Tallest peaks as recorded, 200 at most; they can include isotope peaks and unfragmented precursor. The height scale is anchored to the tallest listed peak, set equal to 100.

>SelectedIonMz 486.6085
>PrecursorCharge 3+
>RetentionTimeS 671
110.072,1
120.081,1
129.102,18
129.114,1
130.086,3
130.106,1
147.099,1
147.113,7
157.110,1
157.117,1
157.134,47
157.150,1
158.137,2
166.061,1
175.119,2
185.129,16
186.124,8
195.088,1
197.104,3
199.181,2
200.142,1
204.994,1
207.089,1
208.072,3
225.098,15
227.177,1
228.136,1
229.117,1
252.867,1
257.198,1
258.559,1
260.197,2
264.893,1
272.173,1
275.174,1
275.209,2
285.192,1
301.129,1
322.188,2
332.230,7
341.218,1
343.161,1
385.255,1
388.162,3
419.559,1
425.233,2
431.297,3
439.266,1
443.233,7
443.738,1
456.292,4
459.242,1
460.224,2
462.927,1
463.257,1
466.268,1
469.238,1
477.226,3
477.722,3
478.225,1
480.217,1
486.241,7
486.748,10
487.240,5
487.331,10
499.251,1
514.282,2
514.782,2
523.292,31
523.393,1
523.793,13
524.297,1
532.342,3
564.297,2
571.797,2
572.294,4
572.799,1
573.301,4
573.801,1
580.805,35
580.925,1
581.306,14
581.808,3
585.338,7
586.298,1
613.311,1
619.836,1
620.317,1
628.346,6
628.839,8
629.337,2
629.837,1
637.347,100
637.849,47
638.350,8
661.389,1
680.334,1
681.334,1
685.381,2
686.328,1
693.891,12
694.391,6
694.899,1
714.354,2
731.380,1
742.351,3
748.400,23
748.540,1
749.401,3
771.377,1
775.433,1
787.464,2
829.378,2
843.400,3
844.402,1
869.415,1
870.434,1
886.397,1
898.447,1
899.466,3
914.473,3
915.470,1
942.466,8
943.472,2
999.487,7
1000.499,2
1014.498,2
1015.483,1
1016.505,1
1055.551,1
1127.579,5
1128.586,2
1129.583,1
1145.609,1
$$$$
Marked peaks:
147.113: y1
275.209: y2
332.230: y3
431.297: y4
532.342: y5
661.389: y6
775.433: y7
466.268: y8^2
523.292: y9^2
580.805: y10^2
637.347: y11^2
425.233: y11^3
693.891: y12^2
462.927: y12^3
185.129: b2
129.102: y1-18
130.086: y1-17
257.198: y2-18
514.282: y9-18^2
514.782: y9-17^2
571.797: y10-18^2
572.294: y10-17^2
628.346: y11-18^2
628.839: y11-17^2
685.381: y12-17^2
157.134: a2
186.124: internal-GK
199.181: internal-LL-28
227.177: internal-LL
229.117: internal-LD
285.192: internal-VGK
343.161: internal-LDN
129.114: R immonium
130.106: y1-18 iso1
158.137: a2 iso1
463.257: y12^3 iso1
523.793: y9^2 iso1
524.297: y9^2 iso2
572.799: y10-17^2 iso1
581.306: y10^2 iso1
581.808: y10^2 iso2
629.337: y11-17^2 iso1
629.837: y11-17^2 iso2
637.849: y11^2 iso1
638.350: y11^2 iso2
694.391: y12^2 iso1
694.899: y12^2 iso2
Candidate: ALLDNRNETVGKK
Probability: 0.99
Precursor mass error: +2.7 ppm | Explained intensity: 67% | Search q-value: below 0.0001 | From protein: Threonine--tRNA ligase (thrS, F0RHF8) | Position in protein: 577-589 | Species: Cellulophaga lytica | Neutral mass: 1456.804 Da | Order not shown by the fragments: none

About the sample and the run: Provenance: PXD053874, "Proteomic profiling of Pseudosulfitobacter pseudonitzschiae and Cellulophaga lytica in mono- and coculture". Organisms in this study: Cellulophaga lytica and Pseudosulfitobacter pseudonitzschiae. Sample conditions: material: cells from agar colonies; medium: RMAR agar (1.2% agar). Proteins were proteolysed with trypsin. The instrument in this experiment was Orbitrap Exploris 480; ions were fragmented by HCD.